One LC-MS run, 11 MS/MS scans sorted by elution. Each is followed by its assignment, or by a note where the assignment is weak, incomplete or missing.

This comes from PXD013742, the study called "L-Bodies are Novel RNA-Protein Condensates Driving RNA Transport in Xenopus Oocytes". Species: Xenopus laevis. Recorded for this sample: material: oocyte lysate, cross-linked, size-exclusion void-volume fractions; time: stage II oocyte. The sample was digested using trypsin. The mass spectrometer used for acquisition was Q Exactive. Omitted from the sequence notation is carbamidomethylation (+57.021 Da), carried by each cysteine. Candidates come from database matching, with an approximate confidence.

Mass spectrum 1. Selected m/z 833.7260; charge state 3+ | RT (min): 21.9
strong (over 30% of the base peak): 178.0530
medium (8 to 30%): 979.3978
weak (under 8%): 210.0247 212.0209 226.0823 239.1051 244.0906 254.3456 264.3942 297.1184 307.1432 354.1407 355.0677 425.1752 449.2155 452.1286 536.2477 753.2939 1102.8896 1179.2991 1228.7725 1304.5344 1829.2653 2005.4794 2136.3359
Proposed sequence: ENAGAAEKPITIHSTPEGCSAACK, good, 90%
Mods: only the fixed ones
Intensity explained: 31%
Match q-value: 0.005
Annotation: 226.0823 is b2-H2O; 244.0906 is b2; 297.1184 is b3-H2O; 307.1432 is y2; 354.1407 is b4-H2O; 425.1752 is b5-H2O; 449.2155 is y4; 536.2477 is y5; 753.2939 is y7; 979.3978 is y9; 1304.5344 is y12

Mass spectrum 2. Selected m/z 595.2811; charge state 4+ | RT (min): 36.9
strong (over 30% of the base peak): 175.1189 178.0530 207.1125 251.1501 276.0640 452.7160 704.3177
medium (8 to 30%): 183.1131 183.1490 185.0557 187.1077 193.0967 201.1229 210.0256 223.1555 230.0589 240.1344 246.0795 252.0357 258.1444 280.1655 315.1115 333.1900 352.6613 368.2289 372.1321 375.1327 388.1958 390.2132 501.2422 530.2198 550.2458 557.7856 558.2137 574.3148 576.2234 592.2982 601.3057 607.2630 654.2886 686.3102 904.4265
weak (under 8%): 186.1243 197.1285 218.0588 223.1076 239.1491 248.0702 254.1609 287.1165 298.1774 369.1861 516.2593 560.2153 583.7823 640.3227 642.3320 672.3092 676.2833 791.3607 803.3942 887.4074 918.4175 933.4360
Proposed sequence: HLSVHSNEPLSVCDVPGCGWK, firm, 99%
Mods: only the fixed ones
Intensity explained: 61%
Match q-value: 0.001
Annotation: 183.1131 is internal LS-H2O; 187.1077 is internal SV; 197.1285 is internal VP; 201.1229 is internal LS; 218.0588 is internal GC; 223.1555 is a2; 248.0702 is internal CD-CO; 251.1501 is b2; 276.0640 is internal CD; 280.1655 is internal PLS-H2O; 298.1774 is internal PLS; 315.1115 is internal PGC; 333.1900 is y2; 352.6613 is y6(2+); 372.1321 is internal PGCG; 375.1327 is internal VCD; 388.1958 is b7(2+); 390.2132 is y3; 452.7160 is b8(2+); 501.2422 is b9(2+); 550.2458 is y4; 557.7856 is b10(2+); 558.2137 is internal PGCGW; 574.3148 is b5; 592.2982 is b11-H2O(2+); 601.3057 is b11(2+); 607.2630 is y5; 642.3320 is b12-NH3(2+); 704.3177 is y6; 803.3942 is y7; 887.4074 is b8-NH3; 904.4265 is b8; 918.4175 is y8

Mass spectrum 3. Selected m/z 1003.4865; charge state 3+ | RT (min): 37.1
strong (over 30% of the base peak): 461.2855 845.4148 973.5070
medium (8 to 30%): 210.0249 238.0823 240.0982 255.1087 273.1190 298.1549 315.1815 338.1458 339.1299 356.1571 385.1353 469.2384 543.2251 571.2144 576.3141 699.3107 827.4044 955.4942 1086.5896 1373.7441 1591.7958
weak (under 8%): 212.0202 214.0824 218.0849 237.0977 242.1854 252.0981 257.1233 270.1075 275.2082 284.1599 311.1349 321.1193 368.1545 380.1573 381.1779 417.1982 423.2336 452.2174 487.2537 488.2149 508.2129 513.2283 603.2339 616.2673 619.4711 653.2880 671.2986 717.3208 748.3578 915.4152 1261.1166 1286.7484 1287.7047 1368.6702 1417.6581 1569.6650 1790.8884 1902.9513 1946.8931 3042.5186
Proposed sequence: NASTINSGSQQQAQSM(+15.99)SSVIKPGDDWKK, good, 90%
Mods: oxidation on M16
Intensity explained: 64%
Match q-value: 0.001
Annotation: 242.1854 is internal IK; 255.1087 is b3-H2O; 257.1233 is internal QQ; 270.1075 is internal PGD; 273.1190 is b3; 275.2082 is y2; 315.1815 is internal WK; 356.1571 is b4-H2O; 385.1353 is internal PGDD; 461.2855 is y3; 469.2384 is b5-H2O; 487.2537 is b5; 571.2144 is internal PGDDW; 576.3141 is y4; 671.2986 is b7-NH3; 699.3107 is internal PGDDWK; 748.3578 is y6; 827.4044 is y7-H2O; 845.4148 is y7; 955.4942 is y8-H2O; 973.5070 is y8; 1086.5896 is y9; 1368.6702 is y25(2+); 1902.9513 is y17-H2O

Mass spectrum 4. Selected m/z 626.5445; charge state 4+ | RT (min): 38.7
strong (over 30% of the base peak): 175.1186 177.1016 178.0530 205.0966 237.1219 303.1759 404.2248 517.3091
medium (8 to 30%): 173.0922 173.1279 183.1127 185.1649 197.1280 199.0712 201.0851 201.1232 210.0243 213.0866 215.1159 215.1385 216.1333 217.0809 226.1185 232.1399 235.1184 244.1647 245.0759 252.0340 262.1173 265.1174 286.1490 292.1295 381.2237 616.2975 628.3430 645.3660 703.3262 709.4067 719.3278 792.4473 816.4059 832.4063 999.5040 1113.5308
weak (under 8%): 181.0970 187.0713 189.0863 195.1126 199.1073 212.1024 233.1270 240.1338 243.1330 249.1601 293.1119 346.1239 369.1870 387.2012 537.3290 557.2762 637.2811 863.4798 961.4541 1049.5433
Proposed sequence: GFGFVTYSSTDEVDAAM(+15.99)TARPHK, good, 90%
Mods: oxidation on M17
Intensity explained: 20%
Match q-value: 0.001
Annotation: 177.1016 is a2; 205.0966 is b2; 262.1173 is b3; 286.1490 is y7(3+); 381.2237 is y3; 537.3290 is y4; 557.2762 is y10(2+); 709.4067 is y6; 792.4473 is y7-CH4SO; 863.4798 is y8-CH4SO; 1049.5433 is y10-CH4SO; 1113.5308 is y10

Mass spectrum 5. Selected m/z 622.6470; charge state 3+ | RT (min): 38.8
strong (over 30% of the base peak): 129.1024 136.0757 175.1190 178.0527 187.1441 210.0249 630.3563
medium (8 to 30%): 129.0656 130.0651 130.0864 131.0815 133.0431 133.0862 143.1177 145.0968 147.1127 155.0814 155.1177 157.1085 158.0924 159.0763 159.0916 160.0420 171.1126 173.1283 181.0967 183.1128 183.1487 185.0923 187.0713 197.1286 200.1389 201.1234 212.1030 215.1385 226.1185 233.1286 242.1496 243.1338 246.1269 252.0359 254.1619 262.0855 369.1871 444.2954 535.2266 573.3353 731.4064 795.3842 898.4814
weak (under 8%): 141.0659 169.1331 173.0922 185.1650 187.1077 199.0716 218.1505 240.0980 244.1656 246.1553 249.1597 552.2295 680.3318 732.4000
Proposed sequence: ISIEYSADAGGATGEAVVR, good, 90%
Mods: none
Intensity explained: 32%
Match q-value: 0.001
Annotation: 136.0757 is immonium Y; 157.1085 is y1-H2O; 158.0924 is y1-NH3; 173.1283 is a2; 175.1190 is y1; 183.1128 is b2-H2O; 201.1234 is b2; 444.2954 is y4; 573.3353 is y5; 630.3563 is y6; 731.4064 is y7; 898.4814 is y10-H2O

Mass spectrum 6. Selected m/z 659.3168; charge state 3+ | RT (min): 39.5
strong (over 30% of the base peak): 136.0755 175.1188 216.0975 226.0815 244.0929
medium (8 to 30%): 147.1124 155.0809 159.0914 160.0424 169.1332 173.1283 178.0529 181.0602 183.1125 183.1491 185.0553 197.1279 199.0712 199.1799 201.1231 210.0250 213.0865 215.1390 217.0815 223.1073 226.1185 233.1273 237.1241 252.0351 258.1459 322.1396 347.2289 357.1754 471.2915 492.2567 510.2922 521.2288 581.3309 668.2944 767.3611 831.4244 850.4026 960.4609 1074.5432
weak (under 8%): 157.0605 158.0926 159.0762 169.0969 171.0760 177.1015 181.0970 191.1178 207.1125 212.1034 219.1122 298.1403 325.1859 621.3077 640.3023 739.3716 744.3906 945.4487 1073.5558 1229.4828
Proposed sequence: RGFCFVTYTDEEPVQK, good, 90%
Mods: only the fixed ones
Intensity explained: 26%
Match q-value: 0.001
Annotation: 136.0755 is immonium Y; 147.1124 is y1; 258.1459 is y2-NH3; 325.1859 is internal PVQ; 471.2915 is y4; 521.2288 is b4; 640.3023 is a5; 668.2944 is b5; 739.3716 is a6; 767.3611 is b6; 850.4026 is b7-H2O; 945.4487 is y8

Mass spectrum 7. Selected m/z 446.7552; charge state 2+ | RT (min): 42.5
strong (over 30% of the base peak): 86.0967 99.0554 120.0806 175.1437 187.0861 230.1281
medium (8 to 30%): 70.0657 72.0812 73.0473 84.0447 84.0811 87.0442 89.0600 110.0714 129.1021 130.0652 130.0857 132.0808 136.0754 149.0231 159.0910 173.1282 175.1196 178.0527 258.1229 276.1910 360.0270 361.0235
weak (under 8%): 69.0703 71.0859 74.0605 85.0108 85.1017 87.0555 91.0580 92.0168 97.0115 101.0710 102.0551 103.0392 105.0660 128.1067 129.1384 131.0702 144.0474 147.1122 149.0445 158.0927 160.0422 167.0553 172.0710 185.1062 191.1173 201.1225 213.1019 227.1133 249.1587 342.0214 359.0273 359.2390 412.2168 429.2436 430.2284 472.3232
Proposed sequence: AWYLIAR, good, 90%
Mods: none
Intensity explained: 27%
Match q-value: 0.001
Annotation: 86.0967 is immonium L/I; 136.0754 is immonium Y; 158.0927 is y1-NH3; 159.0910 is immonium W; 175.1196 is y1; 230.1281 is a2; 258.1229 is b2; 359.2390 is y3; 472.3232 is y4

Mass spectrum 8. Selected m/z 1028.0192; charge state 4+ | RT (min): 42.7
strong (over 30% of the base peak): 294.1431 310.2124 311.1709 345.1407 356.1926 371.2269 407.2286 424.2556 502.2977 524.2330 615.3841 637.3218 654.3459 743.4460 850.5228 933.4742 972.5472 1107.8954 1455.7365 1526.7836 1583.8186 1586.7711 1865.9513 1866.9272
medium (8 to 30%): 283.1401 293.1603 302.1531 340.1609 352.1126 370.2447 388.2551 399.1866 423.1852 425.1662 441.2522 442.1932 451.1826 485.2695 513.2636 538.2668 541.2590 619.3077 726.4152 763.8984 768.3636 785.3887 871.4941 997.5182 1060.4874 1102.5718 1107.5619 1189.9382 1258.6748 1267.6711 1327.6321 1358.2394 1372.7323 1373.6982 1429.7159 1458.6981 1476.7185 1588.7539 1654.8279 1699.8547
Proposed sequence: TENPVLM(+15.99)GM(+15.99)SSQNGQLRGPLKPSAGPGGGGTQTQQINQLK, fair, 70% or TENPVLMGM(+15.99)SSQNGQLRGPLKP(+15.99)SAGPGGGGTQTQQINQLK, speculative, 5% or TENPVLMGM(+15.99)SSQNGQLRGP(+15.99)LKPSAGPGGGGTQTQQINQLK, speculative, 5%
The site of the modification is ambiguous.
Annotation for the first candidate: 283.1401 is internal AGPG; 310.2124 is internal PVL; 311.1709 is internal NPV; 345.1407 is b3; 356.1926 is internal QIN; 370.2447 is y3-H2O; 371.2269 is y3-NH3; 388.2551 is y3; 424.2556 is internal NPVL; 425.1662 is b4-NH3; 442.1932 is b4; 485.2695 is y4-NH3; 502.2977 is y4; 513.2636 is a5; 524.2330 is b5-NH3; 541.2590 is b5; 615.3841 is y5; 637.3218 is b6-NH3; 654.3459 is b6; 726.4152 is y6-NH3; 743.4460 is y6; 763.8984 is y15(2+); 871.4941 is y7; 972.5472 is y8; 1258.6748 is y11; 1372.7323 is y13; 1429.7159 is y14; 1526.7836 is y15; 1583.8186 is y16; 1654.8279 is y17

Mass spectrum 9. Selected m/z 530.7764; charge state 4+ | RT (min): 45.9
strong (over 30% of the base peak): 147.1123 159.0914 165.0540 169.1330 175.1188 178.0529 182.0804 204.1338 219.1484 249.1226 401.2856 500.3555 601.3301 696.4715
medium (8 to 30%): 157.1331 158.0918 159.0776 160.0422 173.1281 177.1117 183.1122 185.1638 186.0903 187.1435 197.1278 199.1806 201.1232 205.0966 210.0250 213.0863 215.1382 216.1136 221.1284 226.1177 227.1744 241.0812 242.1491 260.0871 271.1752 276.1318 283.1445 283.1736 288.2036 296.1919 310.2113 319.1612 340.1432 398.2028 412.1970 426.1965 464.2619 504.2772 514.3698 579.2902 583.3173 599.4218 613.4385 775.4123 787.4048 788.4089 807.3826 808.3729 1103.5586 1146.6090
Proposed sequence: FEEEIMHAVHNSPVVIIR, good, 90%
Mods: none
Intensity explained: 26%
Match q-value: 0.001
Annotation: 158.0918 is y1-NH3; 175.1188 is y1; 249.1226 is a2; 271.1752 is y2-NH3; 288.2036 is y2; 340.1432 is internal MHA; 398.2028 is internal NSPV; 401.2856 is y3; 500.3555 is y4; 599.4218 is y5; 696.4715 is y6

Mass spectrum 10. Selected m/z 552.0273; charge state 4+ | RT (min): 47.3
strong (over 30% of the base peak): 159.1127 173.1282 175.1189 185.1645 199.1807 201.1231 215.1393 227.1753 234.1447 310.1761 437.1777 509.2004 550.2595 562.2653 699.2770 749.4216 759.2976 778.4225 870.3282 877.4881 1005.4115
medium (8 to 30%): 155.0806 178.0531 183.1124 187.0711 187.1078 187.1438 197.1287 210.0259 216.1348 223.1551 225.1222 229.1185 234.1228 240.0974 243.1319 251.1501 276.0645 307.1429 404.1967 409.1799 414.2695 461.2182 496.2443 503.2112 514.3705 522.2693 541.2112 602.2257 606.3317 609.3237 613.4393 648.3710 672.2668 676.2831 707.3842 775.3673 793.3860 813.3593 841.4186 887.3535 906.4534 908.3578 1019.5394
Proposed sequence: ISVPSDHIKDILQSYCDSK, good, 90%
Mods: only the fixed ones
Intensity explained: 29%
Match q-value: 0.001
Annotation: 173.1282 is a2; 183.1124 is b2-H2O; 201.1231 is b2; 216.1348 is y2-H2O; 234.1447 is y2; 437.1777 is internal PSDH; 509.2004 is y4; 550.2595 is internal PSDHI; 672.2668 is y5; 759.2976 is y6; 870.3282 is y7-NH3; 887.3535 is y7

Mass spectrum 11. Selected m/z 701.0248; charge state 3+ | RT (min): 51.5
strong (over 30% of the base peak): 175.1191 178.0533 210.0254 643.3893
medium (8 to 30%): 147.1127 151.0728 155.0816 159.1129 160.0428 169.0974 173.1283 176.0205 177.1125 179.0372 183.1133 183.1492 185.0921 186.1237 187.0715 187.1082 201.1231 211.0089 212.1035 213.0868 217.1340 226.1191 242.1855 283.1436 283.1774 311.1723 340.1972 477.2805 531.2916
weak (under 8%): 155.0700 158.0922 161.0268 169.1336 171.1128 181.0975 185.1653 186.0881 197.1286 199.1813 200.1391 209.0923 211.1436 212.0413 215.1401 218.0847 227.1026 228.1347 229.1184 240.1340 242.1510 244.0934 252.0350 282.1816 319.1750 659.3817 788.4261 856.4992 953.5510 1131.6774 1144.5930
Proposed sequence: LAPFQDEGVNLEEKGEAVR, good, 90%
Mods: none
Intensity explained: 9%
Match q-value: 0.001
Annotation: 158.0922 is y1-NH3; 175.1191 is y1; 282.1816 is b3; 531.2916 is y5; 659.3817 is y6; 788.4261 is y7; 1144.5930 is y10